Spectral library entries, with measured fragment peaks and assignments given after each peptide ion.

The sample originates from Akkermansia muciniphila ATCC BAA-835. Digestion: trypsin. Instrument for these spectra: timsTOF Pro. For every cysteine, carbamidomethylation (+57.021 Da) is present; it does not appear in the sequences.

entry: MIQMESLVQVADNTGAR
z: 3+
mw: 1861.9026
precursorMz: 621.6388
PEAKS
1780.7166	3
1602.7594	4
1243.4821	3
1242.5499	5
1060.5107	12 b9
1030.5232	6 y10
1029.5205	4
1027.5319	3
1015.5242	1
932.4877	1
931.4525	32 y9
929.4568	2
929.4297	10
914.4299	12
914.4009	2
913.4565	3
913.4464	15 y9-H2O
901.4191	1
896.4327	1
896.4085	5
833.3859	23 b7
818.3632	4
815.3747	26 b7-H2O
803.3977	3 y8
803.3927	53
803.3668	3
801.4142	2
801.3377	1
798.3881	1
788.3704	3
787.3862	6
783.3970	3
758.3656	2
737.3559	2 y14-NH3^2+
720.3007	19 b6
718.3385	8
704.3278	100 y7
702.3390	2
702.2939	16 b6-H2O
702.2728	4
688.3275	18
686.3325	6
686.3110	3 y7-H2O
685.2651	2
684.3370	5
677.3240	2
672.3135	2
663.2930	3
660.3377	3
654.3698	1
653.2937	2
634.2454	2
633.2923	45 y6
633.2682	18 b5
616.2578	10
615.2493	2
606.2701	2
600.7688	1
591.2589	3
589.2628	8
588.2455	2
580.2889	2
572.2354	5
570.2469	4
563.2737	2
561.2637	2
560.2771	2
555.2930	7
554.2219	3
553.2446	2
544.3126	2
522.2343	2
518.2668	19 y5
504.2249	8 b4
502.2318	3 IQME internal
485.2036	2
484.2155	2
476.1721	2
475.2298	2
466.2345	2 y9^2+
458.1687	2
449.2229	3
443.1933	4
441.2529	3
441.1362	2
427.2383	3
404.2224	8 y4
389.1527	4
373.1891	15 b3
372.1218	2
357.1483	1
316.1884	3
311.1762	2
303.1783	5 y3
300.1859	2
299.6337	2
286.1436	2
245.1305	3 b2
228.1386	3
217.1388	2 a2
Certainty: 99%

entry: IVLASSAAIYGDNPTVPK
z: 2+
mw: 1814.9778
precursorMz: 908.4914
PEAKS
1797.9686	14
1779.9631	7
1603.8217	20 y16
1547.8081	4
1490.7393	6 y15
1421.7238	7
1419.7090	5 y14
1332.6907	14 y13
1245.6492	18 y12
1174.6099	43 y11
1103.5686	54 y10
990.4878	100 y9
990.4446	4
989.5613	6 b10
931.4484	13
860.4130	11
842.4016	4
827.4230	88 y8
826.4995	49 b9
808.4906	17 b9-H2O
798.5082	6 a9
770.4002	20 y7
747.3306	23
746.3763	4
730.2989	8
729.3172	8
719.3317	7
713.4164	92 b8
712.2906	6
700.3092	5
695.4014	28 b8-H2O
685.4289	6
677.3943	7
668.3966	8
657.3842	9
655.3778	19 y6
648.2620	5
642.3824	35 b7
638.3850	4
634.2873	4
632.3081	4
630.2447	6
624.3678	54 b7-H2O
614.3841	5 a7
614.3469	28
606.3564	8
600.3344	25
596.3732	6
596.3376	9
584.2675	4
582.3257	5
573.2621	4
571.3419	26 b6
567.2400	4
566.2519	3
556.2709	4
555.3439	9
553.3338	27 b6-H2O
542.3054	8
541.3329	41 y5
537.3387	14
535.3206	9
529.2956	28
526.3239	7
525.3409	6
524.2847	4
511.2883	18
509.2350	4
501.2650	31
484.3121	28 b5
483.2607	4
482.2939	6
472.2696	9
466.2993	14 b5-H2O
458.2657	6
456.2831	4
450.1613	8 YGDN internal
440.2478	9
439.2882	8
439.2692	4
430.2293	10
412.2191	10 NPTV internal
402.2348	10
397.2796	44 b4
395.2692	7
394.2081	7
388.1828	7
384.2335	6
371.2301	9 VLAS internal
370.1716	7
369.2850	10 a4
353.2199	13
343.2343	4 y3
343.1977	4 SAAI internal
326.2431	53 b3
299.1345	3
284.1964	9 VLA internal
281.2255	6
244.1657	79 y2
213.1602	12 b2
Certainty: 99%